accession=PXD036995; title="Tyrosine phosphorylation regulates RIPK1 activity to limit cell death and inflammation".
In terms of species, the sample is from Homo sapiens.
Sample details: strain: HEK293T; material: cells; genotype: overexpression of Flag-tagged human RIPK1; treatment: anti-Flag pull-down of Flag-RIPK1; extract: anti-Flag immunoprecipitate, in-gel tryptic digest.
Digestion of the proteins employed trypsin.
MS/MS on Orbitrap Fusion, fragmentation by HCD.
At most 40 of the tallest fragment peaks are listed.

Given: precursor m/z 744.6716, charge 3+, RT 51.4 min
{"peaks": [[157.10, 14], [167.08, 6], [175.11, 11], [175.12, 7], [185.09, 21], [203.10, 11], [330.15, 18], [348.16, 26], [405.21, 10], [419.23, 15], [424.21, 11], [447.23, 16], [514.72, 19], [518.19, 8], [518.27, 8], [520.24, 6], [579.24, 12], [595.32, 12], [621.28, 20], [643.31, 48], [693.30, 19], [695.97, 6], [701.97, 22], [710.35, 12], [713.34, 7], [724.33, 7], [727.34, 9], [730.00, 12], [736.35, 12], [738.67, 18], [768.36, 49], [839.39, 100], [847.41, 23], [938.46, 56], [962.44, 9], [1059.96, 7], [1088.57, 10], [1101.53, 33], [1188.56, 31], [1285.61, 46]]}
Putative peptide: unidentified